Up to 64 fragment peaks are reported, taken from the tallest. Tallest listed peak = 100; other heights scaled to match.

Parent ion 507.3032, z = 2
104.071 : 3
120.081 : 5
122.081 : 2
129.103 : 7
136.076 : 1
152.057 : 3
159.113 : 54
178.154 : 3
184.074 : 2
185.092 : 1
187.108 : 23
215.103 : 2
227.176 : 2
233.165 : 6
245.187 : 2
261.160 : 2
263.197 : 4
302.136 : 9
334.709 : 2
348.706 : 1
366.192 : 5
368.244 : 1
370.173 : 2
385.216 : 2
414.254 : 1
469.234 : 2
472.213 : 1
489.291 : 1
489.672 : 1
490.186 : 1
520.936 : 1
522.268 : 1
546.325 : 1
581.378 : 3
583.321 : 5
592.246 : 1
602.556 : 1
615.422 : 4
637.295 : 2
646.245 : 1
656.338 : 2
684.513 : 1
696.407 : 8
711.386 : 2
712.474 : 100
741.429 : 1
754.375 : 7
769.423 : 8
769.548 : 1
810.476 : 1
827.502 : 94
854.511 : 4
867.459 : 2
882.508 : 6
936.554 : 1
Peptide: SVDPTRLLL (0.99)
Formula: C45H80N12O14; Cleavages seen: 6 of 8; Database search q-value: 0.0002; From protein: Palmitoyltransferase ZDHHC17 (ZDHHC17, Q8IUH5); Location: 203-211; Protein's organism: Homo sapiens
Fragment assignments: 245.19 y(2), 615.42 y(5), 712.47 y(6), 827.50 y(7), 414.25 y(7)^2, 187.11 b(2), 302.14 b(3), 656.34 b(6), 769.42 b(7), 385.22 b(7)^2, 882.51 b(8), 227.18 y(2)-H2O, 810.48 y(7)-NH3, 159.11 a(2), 741.43 a(7), 854.51 a(8), 215.10 VD internal, 581.38 PTRLL internal

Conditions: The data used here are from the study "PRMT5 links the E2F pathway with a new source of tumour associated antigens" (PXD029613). The sample originates from Homo sapiens. HLA class I complexes immunoprecipitated with W6/32 antibody, eluted with acetic acid, peptides separated on ProSwift RP-1S into two pooled fractions (even/odd), label-free, Orbitrap Fusion Lumos. Experimental condition: strain: HCT116; material: colon cancer cells. Enzyme field: none; sample not digested. What were the spectra measured on? Orbitrap Fusion Lumos.